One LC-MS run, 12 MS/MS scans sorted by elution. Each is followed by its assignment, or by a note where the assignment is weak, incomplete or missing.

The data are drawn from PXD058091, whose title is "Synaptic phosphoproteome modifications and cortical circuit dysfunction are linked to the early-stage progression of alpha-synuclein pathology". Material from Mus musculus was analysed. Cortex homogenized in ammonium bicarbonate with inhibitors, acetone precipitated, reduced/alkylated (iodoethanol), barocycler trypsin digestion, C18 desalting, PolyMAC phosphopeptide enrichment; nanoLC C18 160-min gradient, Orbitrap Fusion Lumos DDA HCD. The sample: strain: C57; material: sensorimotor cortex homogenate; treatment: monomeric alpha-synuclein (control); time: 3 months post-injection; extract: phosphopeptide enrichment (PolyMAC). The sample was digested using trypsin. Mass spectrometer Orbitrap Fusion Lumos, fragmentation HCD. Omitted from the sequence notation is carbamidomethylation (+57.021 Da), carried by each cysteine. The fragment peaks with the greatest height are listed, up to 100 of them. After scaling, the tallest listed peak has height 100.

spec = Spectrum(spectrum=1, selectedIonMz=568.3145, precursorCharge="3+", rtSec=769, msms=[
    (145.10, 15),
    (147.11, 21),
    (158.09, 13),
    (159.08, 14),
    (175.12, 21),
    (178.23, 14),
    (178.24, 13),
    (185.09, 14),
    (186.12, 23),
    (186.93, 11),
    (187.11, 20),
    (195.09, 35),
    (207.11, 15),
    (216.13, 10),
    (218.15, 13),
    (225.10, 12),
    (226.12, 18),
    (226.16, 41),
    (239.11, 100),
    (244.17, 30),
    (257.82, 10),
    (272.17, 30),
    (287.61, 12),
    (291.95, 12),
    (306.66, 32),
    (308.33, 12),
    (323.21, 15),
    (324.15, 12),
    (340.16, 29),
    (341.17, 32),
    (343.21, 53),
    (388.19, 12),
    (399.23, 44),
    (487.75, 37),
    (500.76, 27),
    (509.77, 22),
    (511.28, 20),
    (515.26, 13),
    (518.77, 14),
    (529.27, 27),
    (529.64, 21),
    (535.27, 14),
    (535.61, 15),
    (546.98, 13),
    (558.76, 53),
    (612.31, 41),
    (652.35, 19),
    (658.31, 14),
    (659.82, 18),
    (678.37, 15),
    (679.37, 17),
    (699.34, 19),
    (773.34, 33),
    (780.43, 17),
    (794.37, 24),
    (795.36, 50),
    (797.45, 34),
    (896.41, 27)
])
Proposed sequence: no reliable match

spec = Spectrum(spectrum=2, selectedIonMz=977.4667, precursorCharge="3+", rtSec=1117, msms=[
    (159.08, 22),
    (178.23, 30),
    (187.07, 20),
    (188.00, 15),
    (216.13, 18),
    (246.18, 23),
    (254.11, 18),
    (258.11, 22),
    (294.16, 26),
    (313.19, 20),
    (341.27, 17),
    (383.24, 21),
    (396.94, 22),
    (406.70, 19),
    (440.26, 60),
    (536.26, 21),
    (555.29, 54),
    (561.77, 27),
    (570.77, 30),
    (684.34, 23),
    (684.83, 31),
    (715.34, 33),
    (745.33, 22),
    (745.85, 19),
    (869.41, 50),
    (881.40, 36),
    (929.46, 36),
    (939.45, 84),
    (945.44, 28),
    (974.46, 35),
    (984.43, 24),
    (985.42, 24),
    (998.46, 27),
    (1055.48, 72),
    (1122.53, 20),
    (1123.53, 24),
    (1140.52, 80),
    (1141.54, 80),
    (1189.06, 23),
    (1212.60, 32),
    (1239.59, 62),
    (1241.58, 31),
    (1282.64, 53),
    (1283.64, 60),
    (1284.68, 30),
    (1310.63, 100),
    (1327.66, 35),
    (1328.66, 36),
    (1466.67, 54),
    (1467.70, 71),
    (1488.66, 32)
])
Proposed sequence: LS[Phospho]GLSLPSFCAVHLEWIQYCASRR
Certainty: doubtful
Runners-up: LSGLS[Phospho]LPSFCAVHLEWIQYCASRR (doubtful)
Localization is not certain.
Annotation (top candidate): {"406.70": "y6++", "684.83": "y10++", "939.45": "b16++", "1140.52": "y18++", "1141.54": "b19++", "1239.59": "y9"}

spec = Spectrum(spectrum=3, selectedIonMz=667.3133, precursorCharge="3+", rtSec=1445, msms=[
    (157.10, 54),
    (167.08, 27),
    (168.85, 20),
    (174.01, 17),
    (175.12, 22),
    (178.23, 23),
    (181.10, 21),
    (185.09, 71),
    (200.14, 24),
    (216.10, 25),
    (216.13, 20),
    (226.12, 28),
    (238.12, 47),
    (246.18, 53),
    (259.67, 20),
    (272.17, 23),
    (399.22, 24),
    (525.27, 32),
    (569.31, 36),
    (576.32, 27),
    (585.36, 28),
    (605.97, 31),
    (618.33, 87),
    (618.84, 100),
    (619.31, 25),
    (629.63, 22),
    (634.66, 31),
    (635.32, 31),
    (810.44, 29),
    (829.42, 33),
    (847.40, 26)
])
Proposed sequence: unknown

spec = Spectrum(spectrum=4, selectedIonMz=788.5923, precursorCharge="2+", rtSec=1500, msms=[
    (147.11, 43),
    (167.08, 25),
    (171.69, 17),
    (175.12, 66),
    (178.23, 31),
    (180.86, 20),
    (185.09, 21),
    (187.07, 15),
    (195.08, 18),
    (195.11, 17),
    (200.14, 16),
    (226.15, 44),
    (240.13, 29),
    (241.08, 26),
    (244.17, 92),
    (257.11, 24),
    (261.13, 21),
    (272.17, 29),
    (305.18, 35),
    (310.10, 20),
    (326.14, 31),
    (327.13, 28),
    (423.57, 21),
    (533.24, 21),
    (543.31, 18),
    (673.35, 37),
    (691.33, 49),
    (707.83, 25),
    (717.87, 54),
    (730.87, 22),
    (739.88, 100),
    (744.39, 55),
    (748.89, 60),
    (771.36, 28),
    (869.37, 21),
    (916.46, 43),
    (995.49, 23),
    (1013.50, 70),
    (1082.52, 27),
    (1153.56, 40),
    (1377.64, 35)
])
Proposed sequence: unidentified

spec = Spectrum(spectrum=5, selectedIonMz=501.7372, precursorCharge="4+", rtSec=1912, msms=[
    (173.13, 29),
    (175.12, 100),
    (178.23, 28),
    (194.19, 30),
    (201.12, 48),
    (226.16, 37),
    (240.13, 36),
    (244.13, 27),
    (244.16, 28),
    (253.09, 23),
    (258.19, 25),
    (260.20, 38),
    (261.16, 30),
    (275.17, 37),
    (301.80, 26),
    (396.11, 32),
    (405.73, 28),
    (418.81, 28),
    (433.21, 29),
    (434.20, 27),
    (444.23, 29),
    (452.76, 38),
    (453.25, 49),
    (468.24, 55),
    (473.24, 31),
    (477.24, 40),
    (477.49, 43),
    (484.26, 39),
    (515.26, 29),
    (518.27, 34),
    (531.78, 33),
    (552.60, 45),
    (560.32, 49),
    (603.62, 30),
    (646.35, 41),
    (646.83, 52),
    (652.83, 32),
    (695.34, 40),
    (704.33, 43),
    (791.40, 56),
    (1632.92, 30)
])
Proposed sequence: no reliable match

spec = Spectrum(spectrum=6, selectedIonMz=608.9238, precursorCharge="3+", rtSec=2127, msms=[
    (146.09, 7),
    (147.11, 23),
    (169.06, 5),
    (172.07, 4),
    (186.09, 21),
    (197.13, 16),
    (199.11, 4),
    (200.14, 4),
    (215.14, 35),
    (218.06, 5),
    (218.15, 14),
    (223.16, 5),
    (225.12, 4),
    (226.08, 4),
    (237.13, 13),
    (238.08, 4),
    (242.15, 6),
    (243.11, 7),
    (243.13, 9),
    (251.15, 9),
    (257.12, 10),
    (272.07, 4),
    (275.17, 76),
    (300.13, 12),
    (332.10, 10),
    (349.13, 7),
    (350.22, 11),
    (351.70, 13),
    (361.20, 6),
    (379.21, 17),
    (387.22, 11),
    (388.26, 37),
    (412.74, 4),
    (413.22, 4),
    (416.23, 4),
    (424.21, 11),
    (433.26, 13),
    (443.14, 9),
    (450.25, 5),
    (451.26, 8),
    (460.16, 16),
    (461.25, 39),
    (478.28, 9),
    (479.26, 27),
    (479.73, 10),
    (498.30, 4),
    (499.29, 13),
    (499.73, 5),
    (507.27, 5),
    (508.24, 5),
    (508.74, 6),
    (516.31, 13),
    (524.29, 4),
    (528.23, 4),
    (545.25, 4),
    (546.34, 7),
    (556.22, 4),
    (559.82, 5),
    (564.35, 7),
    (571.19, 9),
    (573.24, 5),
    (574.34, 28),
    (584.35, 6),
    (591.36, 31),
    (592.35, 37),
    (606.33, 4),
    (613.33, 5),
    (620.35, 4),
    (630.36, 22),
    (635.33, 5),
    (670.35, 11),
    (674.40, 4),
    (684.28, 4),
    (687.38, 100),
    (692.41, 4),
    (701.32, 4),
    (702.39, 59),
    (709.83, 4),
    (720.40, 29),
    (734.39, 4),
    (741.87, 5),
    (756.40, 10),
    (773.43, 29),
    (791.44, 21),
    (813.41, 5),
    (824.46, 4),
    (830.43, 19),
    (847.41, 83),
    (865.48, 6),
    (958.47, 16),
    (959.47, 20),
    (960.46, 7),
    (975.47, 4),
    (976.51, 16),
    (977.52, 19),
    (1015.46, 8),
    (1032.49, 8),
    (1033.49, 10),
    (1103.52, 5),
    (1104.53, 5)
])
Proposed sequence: none found
Some peaks fit a peptide that may have been co-isolated: EIVHIQAGQCGNQIGAK, charge 3, m/z 608.31; its peaks: y1 147.11, y2 218.15, b2 243.13, y3 275.17, y4 388.26, b4 479.26, y5 516.31, y6 630.36, y7 687.38, b6 720.40, b7 791.44, y8 847.41, y9 975.47, y10 1032.49, y11 1103.52

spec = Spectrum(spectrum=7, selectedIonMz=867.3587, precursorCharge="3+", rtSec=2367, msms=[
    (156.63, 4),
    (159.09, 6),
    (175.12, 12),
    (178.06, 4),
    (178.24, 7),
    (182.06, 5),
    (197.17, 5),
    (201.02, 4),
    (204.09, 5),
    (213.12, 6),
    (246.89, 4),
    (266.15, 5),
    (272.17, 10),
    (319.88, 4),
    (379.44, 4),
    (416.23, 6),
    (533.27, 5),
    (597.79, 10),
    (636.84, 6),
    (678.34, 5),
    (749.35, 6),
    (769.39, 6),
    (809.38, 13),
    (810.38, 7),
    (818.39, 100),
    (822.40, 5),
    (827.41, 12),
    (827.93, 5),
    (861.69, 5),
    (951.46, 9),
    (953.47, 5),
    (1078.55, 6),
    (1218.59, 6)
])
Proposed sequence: no reliable match

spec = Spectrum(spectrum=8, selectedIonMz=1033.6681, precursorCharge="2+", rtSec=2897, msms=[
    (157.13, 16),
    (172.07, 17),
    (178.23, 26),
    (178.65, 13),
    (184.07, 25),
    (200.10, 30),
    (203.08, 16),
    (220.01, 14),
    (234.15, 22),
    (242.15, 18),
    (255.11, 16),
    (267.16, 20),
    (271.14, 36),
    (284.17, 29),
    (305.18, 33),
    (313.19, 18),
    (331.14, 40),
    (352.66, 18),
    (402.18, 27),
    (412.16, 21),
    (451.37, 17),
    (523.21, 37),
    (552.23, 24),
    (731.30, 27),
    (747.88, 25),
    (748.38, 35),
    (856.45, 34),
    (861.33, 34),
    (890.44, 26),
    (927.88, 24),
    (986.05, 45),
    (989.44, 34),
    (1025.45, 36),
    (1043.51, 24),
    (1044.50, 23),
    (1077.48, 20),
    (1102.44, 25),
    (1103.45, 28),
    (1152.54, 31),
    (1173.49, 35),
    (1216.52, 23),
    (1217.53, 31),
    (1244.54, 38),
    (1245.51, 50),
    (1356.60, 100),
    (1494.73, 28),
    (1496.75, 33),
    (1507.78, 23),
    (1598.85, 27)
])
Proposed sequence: none found

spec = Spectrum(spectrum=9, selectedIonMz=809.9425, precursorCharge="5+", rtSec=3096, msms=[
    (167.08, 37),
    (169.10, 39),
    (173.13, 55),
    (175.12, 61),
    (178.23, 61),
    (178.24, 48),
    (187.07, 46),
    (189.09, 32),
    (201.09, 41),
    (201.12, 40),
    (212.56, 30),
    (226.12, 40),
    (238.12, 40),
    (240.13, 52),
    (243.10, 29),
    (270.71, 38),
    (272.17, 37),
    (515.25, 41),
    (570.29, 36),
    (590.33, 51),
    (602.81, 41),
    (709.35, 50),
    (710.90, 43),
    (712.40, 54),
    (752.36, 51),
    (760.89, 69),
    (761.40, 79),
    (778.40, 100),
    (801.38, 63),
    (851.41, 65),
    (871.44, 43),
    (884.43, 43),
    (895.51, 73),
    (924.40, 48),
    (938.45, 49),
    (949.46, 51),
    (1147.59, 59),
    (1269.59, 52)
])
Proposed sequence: no peptide assigned

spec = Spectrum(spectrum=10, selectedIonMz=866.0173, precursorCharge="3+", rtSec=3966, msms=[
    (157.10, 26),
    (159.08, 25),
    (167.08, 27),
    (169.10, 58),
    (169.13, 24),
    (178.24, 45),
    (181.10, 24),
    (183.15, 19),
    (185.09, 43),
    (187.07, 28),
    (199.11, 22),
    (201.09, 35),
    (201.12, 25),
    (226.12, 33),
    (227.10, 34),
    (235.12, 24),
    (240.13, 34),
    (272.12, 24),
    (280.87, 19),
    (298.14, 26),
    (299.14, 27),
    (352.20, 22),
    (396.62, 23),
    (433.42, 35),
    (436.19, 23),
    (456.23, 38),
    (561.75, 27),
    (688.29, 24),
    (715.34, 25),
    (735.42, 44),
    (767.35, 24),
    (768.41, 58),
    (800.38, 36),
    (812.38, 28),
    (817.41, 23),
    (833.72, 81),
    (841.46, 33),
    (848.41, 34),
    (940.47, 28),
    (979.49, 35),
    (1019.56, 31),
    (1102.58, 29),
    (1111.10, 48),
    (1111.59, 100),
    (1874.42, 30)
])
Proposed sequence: unassigned

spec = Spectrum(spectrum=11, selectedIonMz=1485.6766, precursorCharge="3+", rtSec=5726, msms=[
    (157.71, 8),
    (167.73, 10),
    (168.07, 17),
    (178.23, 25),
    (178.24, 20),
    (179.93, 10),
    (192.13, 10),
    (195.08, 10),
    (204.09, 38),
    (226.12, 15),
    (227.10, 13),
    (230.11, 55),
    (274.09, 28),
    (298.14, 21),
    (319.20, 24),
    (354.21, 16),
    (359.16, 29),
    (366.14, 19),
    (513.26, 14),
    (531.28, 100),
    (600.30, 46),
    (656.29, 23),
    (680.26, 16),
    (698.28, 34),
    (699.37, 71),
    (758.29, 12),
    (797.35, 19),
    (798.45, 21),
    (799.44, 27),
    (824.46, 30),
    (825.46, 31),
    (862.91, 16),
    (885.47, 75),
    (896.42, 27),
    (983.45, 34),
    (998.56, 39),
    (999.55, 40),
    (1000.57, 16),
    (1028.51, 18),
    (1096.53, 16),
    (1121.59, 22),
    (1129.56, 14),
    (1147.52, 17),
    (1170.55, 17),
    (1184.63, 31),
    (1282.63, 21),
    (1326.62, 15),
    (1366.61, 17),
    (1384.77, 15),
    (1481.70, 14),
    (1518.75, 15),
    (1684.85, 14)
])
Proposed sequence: unassigned

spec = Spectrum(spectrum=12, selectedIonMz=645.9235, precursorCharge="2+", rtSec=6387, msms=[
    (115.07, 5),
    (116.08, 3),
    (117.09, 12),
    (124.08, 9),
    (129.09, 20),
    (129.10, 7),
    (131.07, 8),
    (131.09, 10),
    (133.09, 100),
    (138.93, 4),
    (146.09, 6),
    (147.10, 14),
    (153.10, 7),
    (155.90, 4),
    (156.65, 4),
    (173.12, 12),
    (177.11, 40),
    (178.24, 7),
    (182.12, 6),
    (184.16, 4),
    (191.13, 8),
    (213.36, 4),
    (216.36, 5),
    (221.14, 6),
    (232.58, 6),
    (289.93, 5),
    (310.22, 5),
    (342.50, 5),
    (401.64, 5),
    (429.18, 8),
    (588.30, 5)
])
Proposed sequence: KTRPPVRLVPK
Certainty: tentative
Runners-up: n/a
Annotation: {"129.10": "y1-H2O"}